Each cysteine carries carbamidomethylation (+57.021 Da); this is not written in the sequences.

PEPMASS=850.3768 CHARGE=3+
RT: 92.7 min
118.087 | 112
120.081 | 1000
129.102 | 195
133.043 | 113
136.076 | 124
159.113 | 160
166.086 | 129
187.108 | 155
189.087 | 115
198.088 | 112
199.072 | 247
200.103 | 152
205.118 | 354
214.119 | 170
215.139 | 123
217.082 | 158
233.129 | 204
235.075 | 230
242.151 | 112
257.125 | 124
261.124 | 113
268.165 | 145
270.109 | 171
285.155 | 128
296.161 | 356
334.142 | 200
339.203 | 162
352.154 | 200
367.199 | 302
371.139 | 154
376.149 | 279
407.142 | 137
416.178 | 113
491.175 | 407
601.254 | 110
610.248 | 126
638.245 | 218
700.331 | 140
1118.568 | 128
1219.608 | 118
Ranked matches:
1. DTAQQGVVNFPYDDFIQCVM[Oxidation]SV, probability 90%
Modified residues: oxidation on M20
Molecular formula: C111H165N27O38S2
Calculated monoisotopic mass: 2548.1250 Da
Intensity explained: 72%
Protein: EF-hand domain-containing protein (SRI, A0ABI7WBZ3)
Fragment ions: 118.09 (y1), 120.08 (imm. F), 133.04 (imm. C(cam)), 136.08 (imm. Y), 187.11 (y2-H2O), 189.09 (a2), 199.07 (b2-H2O), 200.10 (int(AQ)), 205.12 (y2), 214.12 (int(VN)), 217.08 (b2), 233.13 (int(PY-CO)), 235.08 (int(M[Oxidation]S)), 242.15 (int(IQ)), 257.13 (int(QQ)), 261.12 (int(PY)), 270.11 (b3-H2O), 285.16 (int(QGV)), 334.14 (y3-H2O), 352.15 (y3), 376.15 (int(PYD)), 407.14 (int(CVM[Oxidation])), 416.18 (b4), 491.18 (int(PYDD)), 601.25 (b6), 638.25 (int(PYDDF)), 700.33 (b7)

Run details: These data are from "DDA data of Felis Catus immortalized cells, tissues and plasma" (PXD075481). Biological source: Felis catus. Recorded for this sample: material: brain tissue; health: healthy. The digestion used trypsin. Tandem mass spectra were obtained on Q Exactive HF by means of HCD fragmentation.